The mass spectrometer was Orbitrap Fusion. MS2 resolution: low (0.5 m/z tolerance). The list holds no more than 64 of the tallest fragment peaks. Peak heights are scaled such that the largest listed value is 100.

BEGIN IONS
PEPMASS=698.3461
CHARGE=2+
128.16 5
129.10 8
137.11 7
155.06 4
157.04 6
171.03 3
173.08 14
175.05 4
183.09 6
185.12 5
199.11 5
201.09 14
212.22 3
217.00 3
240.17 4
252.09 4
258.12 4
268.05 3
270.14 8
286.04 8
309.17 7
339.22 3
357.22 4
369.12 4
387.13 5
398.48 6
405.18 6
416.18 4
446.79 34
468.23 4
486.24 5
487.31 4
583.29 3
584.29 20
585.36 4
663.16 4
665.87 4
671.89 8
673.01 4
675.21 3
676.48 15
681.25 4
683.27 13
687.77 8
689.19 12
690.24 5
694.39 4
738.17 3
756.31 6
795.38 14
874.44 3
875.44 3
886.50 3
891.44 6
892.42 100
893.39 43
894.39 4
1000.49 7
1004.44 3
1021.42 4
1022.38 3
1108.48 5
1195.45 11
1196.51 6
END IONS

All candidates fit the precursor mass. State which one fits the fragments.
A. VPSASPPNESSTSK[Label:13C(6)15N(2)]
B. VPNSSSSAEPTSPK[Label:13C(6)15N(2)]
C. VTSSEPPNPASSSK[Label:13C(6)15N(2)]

C, namely VTSSEPPNPASSSK[Label:13C(6)15N(2)].

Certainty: almost certain, 99%
Fragment ions:
* 137.11 = y1-H2O
* 155.06 = y1
* 173.08 = a2
* 183.09 = b2-H2O
* 201.09 = b2
* 270.14 = b3-H2O
* 357.22 = b4-H2O
* 416.18 = y4
* 446.79 = y9²⁺
* 486.24 = b5-H2O
* 583.29 = b6-H2O
* 584.29 = y6
* 585.36 = y6 M+1
* 689.19 = precursor-H2O²⁺
* 795.38 = y8
* 874.44 = y9-H2O
* 875.44 = y9-NH3
* 891.44 = b9-H2O
* 892.42 = y9
* 893.39 = y9 M+1
* 1004.44 = y10-NH3
* 1021.42 = y10
* 1022.38 = y10 M+1
* 1108.48 = y11
* 1195.45 = y12
* 1196.51 = y12 M+1